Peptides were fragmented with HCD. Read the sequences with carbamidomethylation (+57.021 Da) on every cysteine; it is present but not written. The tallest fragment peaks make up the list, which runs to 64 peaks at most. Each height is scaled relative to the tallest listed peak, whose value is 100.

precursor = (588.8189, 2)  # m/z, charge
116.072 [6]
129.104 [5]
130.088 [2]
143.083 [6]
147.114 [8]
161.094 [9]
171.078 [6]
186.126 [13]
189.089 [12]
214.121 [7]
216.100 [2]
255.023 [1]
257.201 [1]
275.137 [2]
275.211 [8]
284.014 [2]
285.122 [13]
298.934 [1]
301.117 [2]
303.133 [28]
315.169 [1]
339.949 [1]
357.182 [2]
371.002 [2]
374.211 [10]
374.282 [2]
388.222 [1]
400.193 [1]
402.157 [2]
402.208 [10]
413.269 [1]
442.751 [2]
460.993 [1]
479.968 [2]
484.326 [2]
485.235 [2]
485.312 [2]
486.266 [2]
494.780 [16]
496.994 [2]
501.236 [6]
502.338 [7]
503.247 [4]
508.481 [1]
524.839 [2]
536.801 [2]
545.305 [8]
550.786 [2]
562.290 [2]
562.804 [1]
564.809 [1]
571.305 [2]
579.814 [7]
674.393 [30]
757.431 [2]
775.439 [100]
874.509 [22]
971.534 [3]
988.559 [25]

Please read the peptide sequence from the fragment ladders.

The precursor m/z of 588.8189 at charge 2+ translates to a neutral mass of 1175.623 Da.

y ladder (C-terminus first), start = water + proton (19.018):
y1 147.114: +128.096 = K
y2 275.211: +128.097 = K
y3 374.282: +99.071 = V
y4 502.338: +128.056 = Q
y6 674.393: +172.055 = a gap, perhaps D + G
y7 775.439: +101.046 = T
y8 874.509: +99.070 = V
y9 988.559: +114.050 = N
How far from the last y ion to MH+? 188.07 = a gap, perhaps G + M, or S + T

b ions, from the N-terminus, starting at a proton (1.007):
b2 189.089: +188.082 = a gap, perhaps G + M, or S + T
b3 303.133: +114.044 = N
b5 503.247: +200.114 = a gap, perhaps L/I + S, or T + V

So far the sequence reads (188.082 Da)NVT(172.055 Da)QVKK, with masses in place of the unread parts.

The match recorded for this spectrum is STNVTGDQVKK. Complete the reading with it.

Gap 188.082 -> ST (188.080)
Gap 172.055 -> GD (172.048)
Its calculated mass is 1175.615 Da, and the precursor gives 1175.623.

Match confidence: 99%
Peak identities:
m/z 129.104: y1-H2O
m/z 130.088: y1-NH3
m/z 147.114: y1
m/z 161.094: a2
m/z 171.078: b2-H2O
m/z 186.126: int NV-CO
m/z 189.089: b2
m/z 214.121: int NV
m/z 216.100: int TN
m/z 257.201: y2-H2O
m/z 275.137: a3
m/z 275.211: y2
m/z 285.122: b3-H2O
m/z 301.117: int GDQ
m/z 303.133: b3
m/z 315.169: int TNV
m/z 374.282: y3
m/z 388.222: y7++
m/z 484.326: y4-H2O
m/z 485.312: y4-NH3
m/z 486.266: y9-NH3++
m/z 494.780: y9++
m/z 502.338: y4
m/z 503.247: b5
m/z 545.305: y10++
m/z 579.814: p-H2O++
m/z 674.393: y6
m/z 757.431: y7-H2O
m/z 775.439: y7
m/z 874.509: y8
m/z 971.534: y9-NH3
m/z 988.559: y9